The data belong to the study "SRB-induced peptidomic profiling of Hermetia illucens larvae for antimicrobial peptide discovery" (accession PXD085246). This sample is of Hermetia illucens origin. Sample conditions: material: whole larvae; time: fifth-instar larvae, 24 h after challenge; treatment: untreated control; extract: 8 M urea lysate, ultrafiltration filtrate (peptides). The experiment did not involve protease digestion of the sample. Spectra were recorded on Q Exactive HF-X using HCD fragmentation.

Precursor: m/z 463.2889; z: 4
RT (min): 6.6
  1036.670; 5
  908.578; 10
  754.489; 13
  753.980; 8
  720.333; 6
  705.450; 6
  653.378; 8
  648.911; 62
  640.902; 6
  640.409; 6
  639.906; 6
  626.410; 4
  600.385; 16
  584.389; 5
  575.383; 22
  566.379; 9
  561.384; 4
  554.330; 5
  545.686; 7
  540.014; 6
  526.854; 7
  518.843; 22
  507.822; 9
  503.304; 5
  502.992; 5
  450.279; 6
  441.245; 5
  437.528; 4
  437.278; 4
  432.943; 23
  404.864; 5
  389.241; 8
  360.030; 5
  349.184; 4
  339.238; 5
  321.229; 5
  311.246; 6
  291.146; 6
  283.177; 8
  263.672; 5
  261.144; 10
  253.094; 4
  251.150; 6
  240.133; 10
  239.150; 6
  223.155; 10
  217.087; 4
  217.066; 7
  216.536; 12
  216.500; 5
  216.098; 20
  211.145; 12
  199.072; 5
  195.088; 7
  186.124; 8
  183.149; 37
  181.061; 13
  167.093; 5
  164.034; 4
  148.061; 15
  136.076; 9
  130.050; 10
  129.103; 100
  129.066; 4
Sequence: SQKPLPGKKARAAKKLE - 0.99
Precursor error: +0.2 ppm; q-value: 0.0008; Protein's organism: Hermetia illucens; Precursor neutral mass: 1849.126 Da; Order not shown by the fragments: S1-Q2, G7-K8, K9-K14
What each peak is:
m/z 148.061: y1 +E
m/z 261.144: y2 +L
m/z 389.241: y3 +K
m/z 507.822: y9++
m/z 600.385: y11++ +GK
m/z 648.911: y12++ +P
m/z 432.943: y12+++
m/z 705.450: y13++ +L
m/z 753.980: y14++ +P
m/z 502.992: y14+++
m/z 545.686: y15+++ +K
m/z 216.098: b2 +SQ
m/z 441.245: b4 +KP
m/z 554.330: b5 +L
m/z 130.050: y1-H2O
m/z 639.906: y12-H2O++
m/z 199.072: b2-NH3
m/z 283.177: internal PGK
m/z 339.238: internal KPL
m/z 640.409: y12-H2O++ 13C
m/z 754.489: y14++ 13C